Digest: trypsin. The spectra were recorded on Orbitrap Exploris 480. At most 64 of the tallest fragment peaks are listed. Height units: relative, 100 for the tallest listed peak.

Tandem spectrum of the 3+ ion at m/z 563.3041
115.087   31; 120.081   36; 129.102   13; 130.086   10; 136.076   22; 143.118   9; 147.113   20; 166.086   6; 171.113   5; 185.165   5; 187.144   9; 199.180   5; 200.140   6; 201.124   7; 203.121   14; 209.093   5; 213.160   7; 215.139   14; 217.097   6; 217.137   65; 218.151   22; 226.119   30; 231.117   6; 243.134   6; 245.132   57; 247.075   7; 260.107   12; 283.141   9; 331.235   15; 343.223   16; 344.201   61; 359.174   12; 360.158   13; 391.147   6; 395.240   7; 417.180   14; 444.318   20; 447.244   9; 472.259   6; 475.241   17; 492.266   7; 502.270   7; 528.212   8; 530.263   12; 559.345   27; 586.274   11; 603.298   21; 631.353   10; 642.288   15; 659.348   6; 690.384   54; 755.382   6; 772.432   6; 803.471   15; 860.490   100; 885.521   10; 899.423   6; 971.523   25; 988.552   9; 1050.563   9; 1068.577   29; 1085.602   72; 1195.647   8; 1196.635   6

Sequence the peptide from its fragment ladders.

The precursor ion at m/z 563.3041 carries charge 3+, so its neutral mass is 1686.890 Da.

y series read C-terminus first; origin at water plus a proton (19.018):
y1 147.113: +128.095 = K
y2 218.151: +71.038 = A
y3 331.235: +113.084 = L/I
y4 444.318: +113.083 = L/I
y5 559.345: +115.027 = D
y6 690.384: +131.039 = M
y7 803.471: +113.087 = L/I
y8 860.490: +57.019 = G
y9 988.552: +128.062 = Q
y10 1085.602: +97.050 = P
The gap from the last y ion to the whole peptide (MH+) is 602.30, which corresponds to a gap, not read here

Series: b; read from: N-terminus; start: a proton (1.007):
b2 245.132: +244.125 = a gap that could be F + P, or L/I + M
b3 344.201: +99.069 = V
b4 475.241: +131.040 = M
b5 603.298: +128.057 = Q

These singly charged ions give only part of the sequence: [244.125 Da]VMQPQGLMDLLAK. Mass does not tell L from I, so L stands for either.

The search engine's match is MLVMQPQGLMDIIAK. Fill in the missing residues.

244.125 = ML (calculated 244.125)
Whole peptide: calculated 1686.887 Da, measured 1686.890.

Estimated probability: 99%
Peak annotations: 860.490 y8, 1085.602 y10, 217.137 a2, 344.201 b3, 245.132 b2, 690.384 y6, 226.119 internal QP, 1068.577 y10-NH3, 559.345 y5, 971.523 y9-NH3, 218.151 y2, 603.298 b5, 444.318 y4, 147.113 y1, 475.241 b4, 642.288 internal PQGLMD, 331.235 y3, 803.471 y7, 417.180 internal GLMD, 203.121 internal VM-CO, 360.158 internal LMD, 129.102 y1-H2O, 260.107 internal MQ, 359.174 internal VMQ, 586.274 b5-NH3, 130.086 y1-NH3, 447.244 a4, 143.118 internal GL-CO, 283.141 internal PQG, 988.552 y9, 1195.647 y11-H2O, 201.124 y2-NH3, 213.160 internal LV, 247.075 internal MD, 231.117 internal VM, 472.259 internal LVMQ, 200.140 y2-H2O, 1196.635 y11-NH3, 185.165 internal LV-CO, 171.113 internal GL